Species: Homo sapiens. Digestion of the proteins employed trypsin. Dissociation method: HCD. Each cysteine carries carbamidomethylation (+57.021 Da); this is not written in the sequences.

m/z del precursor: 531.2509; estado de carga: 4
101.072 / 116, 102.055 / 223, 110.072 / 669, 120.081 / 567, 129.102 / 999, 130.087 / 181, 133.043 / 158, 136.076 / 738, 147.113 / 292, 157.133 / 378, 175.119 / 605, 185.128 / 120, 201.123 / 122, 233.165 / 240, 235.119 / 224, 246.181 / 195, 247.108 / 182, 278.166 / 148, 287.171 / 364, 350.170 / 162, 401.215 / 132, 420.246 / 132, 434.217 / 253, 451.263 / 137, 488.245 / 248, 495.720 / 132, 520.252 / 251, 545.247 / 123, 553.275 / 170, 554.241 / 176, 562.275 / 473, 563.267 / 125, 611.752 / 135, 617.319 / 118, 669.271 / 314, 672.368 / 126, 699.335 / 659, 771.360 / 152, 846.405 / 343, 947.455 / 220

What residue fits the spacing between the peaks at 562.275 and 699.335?
That is a gap of 137.060, so it matches histidine (H) (residue mass 137.059).

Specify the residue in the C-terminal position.
Arginine [R].

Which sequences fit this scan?
SGKQSIAIDDCTFHQCVR
ID confidence: high

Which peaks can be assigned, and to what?
110.07 [Imm-H], 699.34 [y5], 175.12 [y1], 120.08 [Imm-F], 562.28 [y4], 157.13 [IA-CO internal], 846.41 [y6], 669.27 [y10 2+], 434.22 [y3], 488.25 [b5], 947.46 [y7], 554.24 [y8 2+], 350.17 [y5 2+], 133.04 [Imm-C(cam)], 611.75 [y9 2+], 401.22 [b4], 672.37 [b7], 545.25 [y4-NH3], 201.12 [SI internal], 185.13 [IA internal], 101.07 [Imm-Q]

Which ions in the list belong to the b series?
b4, b5 and b7.